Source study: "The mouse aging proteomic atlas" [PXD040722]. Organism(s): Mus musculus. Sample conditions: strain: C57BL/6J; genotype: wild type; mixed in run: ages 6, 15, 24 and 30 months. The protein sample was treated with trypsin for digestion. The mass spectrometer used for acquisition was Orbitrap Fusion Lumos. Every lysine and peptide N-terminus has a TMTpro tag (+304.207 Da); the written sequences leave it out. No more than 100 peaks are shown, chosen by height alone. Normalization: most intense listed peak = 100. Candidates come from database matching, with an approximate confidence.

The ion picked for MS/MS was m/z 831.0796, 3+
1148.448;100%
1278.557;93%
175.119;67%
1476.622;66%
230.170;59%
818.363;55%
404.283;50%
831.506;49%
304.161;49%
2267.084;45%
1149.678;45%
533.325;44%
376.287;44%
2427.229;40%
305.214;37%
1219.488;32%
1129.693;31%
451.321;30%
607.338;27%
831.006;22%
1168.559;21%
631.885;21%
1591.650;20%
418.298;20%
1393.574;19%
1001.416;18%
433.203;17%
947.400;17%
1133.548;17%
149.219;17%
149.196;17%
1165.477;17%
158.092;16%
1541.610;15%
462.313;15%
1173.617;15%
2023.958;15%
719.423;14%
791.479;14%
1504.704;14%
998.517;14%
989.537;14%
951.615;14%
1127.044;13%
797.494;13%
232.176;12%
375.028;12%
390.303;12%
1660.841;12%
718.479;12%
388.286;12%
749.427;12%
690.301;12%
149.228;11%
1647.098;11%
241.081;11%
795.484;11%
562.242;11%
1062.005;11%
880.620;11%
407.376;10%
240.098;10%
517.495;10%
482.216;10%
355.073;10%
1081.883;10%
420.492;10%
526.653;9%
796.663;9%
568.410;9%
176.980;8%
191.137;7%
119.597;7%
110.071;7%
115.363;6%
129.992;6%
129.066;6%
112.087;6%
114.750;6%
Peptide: VKDM(+15.99)DLW(+31.99)EQQEEER (confidence 90%)
Mods: oxidation on M4 and dioxidation on W7 | Formula: C93[13C]14H169N23[15N]4O38S | Calculated monoisotopic mass: 2490.2194 Da | Error: -1.0 ppm | Explained intensity: 46% | Cleavages seen: 12 of 13 | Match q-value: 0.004 | Organism: Mus musculus | Neutral mass: 2490.217 Da
Peak identities: [(1148.448, "y8-17"), (1278.557, "y9"), (175.119, "y1"), (1476.622, "y11-64"), (818.363, "y6"), (404.283, "b1"), (304.161, "y2"), (1149.678, "b5-64"), (376.287, "a1"), (305.214, "intact tag"), (607.338, "b5^2"), (1591.650, "y12-64"), (1393.574, "y10"), (433.203, "y3"), (947.400, "y7"), (1165.477, "y8"), (158.092, "y1-17"), (2023.958, "y13-64"), (951.615, "b3"), (690.301, "y5"), (562.242, "y4"), (112.087, "immonium R-17")]